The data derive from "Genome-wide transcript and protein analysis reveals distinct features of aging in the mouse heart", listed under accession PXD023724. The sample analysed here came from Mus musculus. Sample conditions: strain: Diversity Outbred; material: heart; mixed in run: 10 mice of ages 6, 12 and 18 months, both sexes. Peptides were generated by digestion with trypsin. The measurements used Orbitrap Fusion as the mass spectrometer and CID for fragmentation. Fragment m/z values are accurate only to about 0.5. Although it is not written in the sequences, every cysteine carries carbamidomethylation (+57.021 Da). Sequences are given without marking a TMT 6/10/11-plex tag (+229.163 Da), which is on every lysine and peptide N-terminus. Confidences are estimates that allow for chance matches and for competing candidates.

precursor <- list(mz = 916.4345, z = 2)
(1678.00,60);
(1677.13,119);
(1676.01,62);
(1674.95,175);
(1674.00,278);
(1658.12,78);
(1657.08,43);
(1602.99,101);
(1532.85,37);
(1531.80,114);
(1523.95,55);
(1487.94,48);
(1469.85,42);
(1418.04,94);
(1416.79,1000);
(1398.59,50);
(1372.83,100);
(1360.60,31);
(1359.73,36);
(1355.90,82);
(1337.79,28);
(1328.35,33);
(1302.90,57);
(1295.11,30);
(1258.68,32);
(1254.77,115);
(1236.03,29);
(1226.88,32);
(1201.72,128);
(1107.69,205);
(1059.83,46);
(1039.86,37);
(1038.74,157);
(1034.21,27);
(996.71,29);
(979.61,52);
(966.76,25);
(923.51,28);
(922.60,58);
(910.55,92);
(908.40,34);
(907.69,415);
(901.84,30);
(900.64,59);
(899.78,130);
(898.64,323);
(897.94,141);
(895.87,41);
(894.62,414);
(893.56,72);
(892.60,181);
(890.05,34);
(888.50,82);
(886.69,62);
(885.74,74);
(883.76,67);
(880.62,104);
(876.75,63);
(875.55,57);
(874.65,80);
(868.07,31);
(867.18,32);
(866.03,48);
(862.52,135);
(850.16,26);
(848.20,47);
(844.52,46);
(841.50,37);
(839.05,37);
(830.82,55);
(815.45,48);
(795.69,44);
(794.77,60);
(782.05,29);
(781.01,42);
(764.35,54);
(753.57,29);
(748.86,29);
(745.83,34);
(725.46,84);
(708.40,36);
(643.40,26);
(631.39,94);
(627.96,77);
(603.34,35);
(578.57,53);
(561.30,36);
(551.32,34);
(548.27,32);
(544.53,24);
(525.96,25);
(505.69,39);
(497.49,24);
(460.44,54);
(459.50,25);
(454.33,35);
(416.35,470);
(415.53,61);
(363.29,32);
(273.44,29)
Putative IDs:
1. ADGGTYQGQFTNGMR - very strong
Elemental formula: C74[13C]4H119N22[15N]O26S; Calculated monoisotopic mass: 1830.8522 Da; Explained intensity: 47%; Backbone bonds with an ion: 11 of 14; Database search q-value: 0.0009; From protein: Junctophilin-2 (Jph2, Q9ET78); Taxon: Mus musculus; Observed mass: 1830.854 Da; Termini: one end was not made by the enzyme
Peak assignments: 273.44 -> a(1), 363.29 -> y(3), 416.35 -> b(2), 561.30 -> y(5)-NH3, 631.39 -> b(5), 725.46 -> y(6), 892.60 -> y(8)-H2O, 894.62 -> a(7), 907.69 -> precursor-H2O++, 910.55 -> y(8), 922.60 -> b(7), 923.51 -> b(7) isotope, 979.61 -> b(8), 1038.74 -> y(9), 1039.86 -> y(9) isotope, 1107.69 -> b(9), 1201.72 -> y(10), 1254.77 -> b(10), 1337.79 -> b(11)-H2O, 1355.90 -> b(11), 1359.73 -> y(12), 1360.60 -> y(12) isotope, 1416.79 -> y(13), 1469.85 -> b(12), 1531.80 -> y(14), 1532.85 -> y(14) isotope